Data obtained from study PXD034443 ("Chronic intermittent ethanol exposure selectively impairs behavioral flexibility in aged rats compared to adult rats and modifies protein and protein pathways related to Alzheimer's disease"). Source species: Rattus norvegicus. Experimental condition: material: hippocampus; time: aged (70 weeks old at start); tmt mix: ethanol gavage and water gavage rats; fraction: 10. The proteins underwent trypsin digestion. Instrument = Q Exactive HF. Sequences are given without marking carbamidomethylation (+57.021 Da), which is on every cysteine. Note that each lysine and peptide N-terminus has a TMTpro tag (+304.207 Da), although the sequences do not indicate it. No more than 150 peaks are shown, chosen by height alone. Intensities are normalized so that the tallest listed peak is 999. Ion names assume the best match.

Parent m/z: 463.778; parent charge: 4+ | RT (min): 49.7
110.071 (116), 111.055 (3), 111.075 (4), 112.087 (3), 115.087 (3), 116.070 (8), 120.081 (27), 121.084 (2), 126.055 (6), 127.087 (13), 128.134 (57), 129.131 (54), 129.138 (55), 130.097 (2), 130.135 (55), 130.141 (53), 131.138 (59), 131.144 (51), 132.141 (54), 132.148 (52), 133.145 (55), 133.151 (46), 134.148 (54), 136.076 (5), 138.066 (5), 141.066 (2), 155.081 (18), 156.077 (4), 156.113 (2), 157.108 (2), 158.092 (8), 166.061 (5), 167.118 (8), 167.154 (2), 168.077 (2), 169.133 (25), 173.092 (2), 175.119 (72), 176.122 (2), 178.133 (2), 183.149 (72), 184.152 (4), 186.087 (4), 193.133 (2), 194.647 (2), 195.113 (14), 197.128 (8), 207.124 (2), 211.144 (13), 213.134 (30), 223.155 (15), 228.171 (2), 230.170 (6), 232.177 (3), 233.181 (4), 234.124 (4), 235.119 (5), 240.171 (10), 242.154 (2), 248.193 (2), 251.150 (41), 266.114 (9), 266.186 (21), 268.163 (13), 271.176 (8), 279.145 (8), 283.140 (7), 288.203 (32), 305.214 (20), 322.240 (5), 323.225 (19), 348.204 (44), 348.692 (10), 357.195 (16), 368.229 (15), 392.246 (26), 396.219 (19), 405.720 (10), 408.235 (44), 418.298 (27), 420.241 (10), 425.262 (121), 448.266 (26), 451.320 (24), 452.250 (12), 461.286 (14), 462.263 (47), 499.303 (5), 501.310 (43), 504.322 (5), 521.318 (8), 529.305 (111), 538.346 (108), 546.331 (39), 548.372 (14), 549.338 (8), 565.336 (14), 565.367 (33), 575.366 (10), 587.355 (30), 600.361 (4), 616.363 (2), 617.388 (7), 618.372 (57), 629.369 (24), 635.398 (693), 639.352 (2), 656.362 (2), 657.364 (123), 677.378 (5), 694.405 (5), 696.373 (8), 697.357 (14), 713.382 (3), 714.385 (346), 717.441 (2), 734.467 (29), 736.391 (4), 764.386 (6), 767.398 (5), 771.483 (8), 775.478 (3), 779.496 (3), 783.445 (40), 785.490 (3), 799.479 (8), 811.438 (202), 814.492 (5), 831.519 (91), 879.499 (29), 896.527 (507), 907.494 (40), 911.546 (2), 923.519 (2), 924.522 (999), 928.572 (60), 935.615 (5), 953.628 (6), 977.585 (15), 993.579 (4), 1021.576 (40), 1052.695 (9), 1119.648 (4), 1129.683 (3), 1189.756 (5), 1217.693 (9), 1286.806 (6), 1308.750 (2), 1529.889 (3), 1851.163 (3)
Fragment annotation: 175.119 [y1], 288.203 [y2], 425.262 [y3], 213.134 [y3++], 538.346 [y4], 635.398 [y5], 734.467 [y6], 831.519 [y7], 928.572 [y8], 392.246 [b1], 529.305 [b2], 657.364 [b3], 714.385 [b4], 811.438 [b5], 924.522 [b6], 1021.576 [b7], 1217.693 [b9], 157.108 [y1-H2O], 158.092 [y1-NH3], 271.176 [y2-NH3], 408.235 [y3-NH3], 521.318 [y4-NH3], 618.372 [y5-NH3], 717.441 [y6-NH3], 814.492 [y7-NH3], 911.546 [y8-NH3], 639.352 [b3-H2O], 696.373 [b4-H2O], 697.357 [b4-NH3], 348.692 [b4-H2O++], 907.494 [b6-NH3], 501.310 [a2], 629.369 [a3], 783.445 [a5], 896.527 [a6], 993.579 [a7], 127.087 [internal GP-CO], 155.081 [internal GP], 167.118 [internal PP-CO], 169.133 [internal PV-CO], 183.149 [internal PL-CO], 186.087 [internal QG], 195.113 [internal PP], 197.128 [internal PV], 211.144 [internal PL], 223.155 [internal LH-CO], 251.150 [internal LH], 268.163 [internal GPL], 283.140 [internal QGP], 348.204 [internal PLH], 461.286 [internal PLHL], 110.071 [imm(H)], 112.087 [imm(R-NH3)], 305.214 [tag ion], 128.134 [reporter ion], 129.131 [reporter ion], 129.138 [reporter ion], 130.135 [reporter ion], 130.141 [reporter ion], 131.138 [reporter ion], 131.144 [reporter ion], 132.141 [reporter ion], 132.148 [reporter ion], 133.145 [reporter ion], 133.151 [reporter ion], 134.148 [reporter ion], 111.075 [imm(H) isotope], 176.122 [y1 isotope], 184.152 [internal PL-CO isotope]
ID: SHQGPLPPVPLHLR - 99%
Modified residues: only the fixed ones
Molecular formula: C79[13C]7H139N23[15N]2O20
Calculated monoisotopic mass: 1851.0804 Da
Explained intensity: 88%
Order taken from the database: none